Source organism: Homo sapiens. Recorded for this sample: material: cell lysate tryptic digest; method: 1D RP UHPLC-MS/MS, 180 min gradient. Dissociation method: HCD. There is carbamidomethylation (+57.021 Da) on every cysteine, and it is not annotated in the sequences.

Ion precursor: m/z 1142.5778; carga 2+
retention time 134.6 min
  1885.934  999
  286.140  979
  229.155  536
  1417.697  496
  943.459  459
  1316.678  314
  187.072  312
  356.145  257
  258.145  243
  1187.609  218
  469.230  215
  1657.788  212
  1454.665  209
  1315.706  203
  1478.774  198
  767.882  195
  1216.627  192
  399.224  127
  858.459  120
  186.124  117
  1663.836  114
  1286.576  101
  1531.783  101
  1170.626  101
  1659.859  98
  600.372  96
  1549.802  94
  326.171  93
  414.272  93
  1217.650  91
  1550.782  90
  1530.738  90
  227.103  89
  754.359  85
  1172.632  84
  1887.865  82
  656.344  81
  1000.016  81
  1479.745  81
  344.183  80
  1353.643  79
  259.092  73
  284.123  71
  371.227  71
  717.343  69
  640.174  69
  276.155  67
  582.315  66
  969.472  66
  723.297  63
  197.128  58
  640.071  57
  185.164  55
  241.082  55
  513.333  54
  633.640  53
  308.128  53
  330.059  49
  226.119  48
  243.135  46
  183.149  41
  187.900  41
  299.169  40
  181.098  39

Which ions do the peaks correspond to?
y2 at 229.155, y4 at 414.272, y5 at 513.333, y6 at 600.372, y8 at 858.459, y11 at 1187.609, y12 at 1316.678, y13 at 1417.697, y15 at 1659.859, y17 at 1885.934, y17(2+) at 943.459, y18(2+) at 1000.016, b2 at 187.072, b3 at 286.140, b4 at 399.224, b7 at 754.359, a3 at 258.145, a4 at 371.227, GK internal at 186.124, PE internal at 227.103, EE-18 internal at 241.082, EI internal at 243.135, EE internal at 259.092, EIT-18 internal at 326.171, EIT internal at 344.183, PEE internal at 356.145, LPEE internal at 469.230

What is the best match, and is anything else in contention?
- GEVLPEEITEESLEESVGKPL (prob. 99%)

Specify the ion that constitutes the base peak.
m/z 1885.934 is assigned as y17, that is, the last 17 residues (PEEITEESLEESVGKPL), charge 1+.

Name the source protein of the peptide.
Integrator complex subunit 3 (INTS3, Q68E01), residues 633 to 653.